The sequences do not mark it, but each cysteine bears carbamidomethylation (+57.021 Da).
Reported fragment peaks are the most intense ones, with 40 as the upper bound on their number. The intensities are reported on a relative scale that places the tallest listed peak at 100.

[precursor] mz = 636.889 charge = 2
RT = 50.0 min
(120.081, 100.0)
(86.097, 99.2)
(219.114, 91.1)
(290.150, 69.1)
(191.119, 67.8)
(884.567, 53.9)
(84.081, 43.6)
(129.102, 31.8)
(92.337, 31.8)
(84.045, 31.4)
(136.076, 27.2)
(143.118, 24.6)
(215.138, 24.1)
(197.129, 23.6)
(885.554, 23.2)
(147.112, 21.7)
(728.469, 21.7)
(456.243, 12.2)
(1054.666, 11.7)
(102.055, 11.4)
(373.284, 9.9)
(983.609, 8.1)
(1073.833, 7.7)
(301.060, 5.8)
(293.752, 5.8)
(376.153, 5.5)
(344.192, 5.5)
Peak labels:
y1	147.112
y3	373.284
y6	728.469
y8	884.567
y9	983.609
y10	1054.666
b2	219.114
b3	290.150
y1-H2O	129.102
a2	191.119
Q-NH3 immonium	84.045
K-NH3 immonium	84.081
L/I immonium	86.097
F immonium	120.081
Leading candidate: AFAVGVQQVLLK (confidence 0.99)
Modified residues: none
Molecular formula: C60H101N15O15
Theoretical neutral mass: 1271.7602 Da
Organism: Mus musculus
Precursor neutral mass: 1271.763 Da

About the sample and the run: The sample derives from Mus musculus. Proteome comparison of slowly dividing versus rapidly dividing embryonic neural progenitor cells from mouse lateral ganglionic eminence. H2B-GFP label retention after a single doxycycline pulse at E9.5 was used to sort CD133+CD24– progenitors at E17.5 into GFP++ (slowly dividing), GFP+ and GFP– (rapidly dividing) fractions. FACS-sorted CD133+CD24– neural progenitor cells by H2B-GFP intensity; proteins digested and analysed by nanoLC-MS/MS on a Q Exactive, two injections per sample. The sample: material: neural progenitor cells (CD133+CD24–), lateral ganglionic eminence; genotype: Tet-on H2B-GFP transgenic; treatment: doxycycline pulse at E9.5; time: embryonic day 17.5. Enzymatic digestion was performed using trypsin. The instrument used was Q Exactive.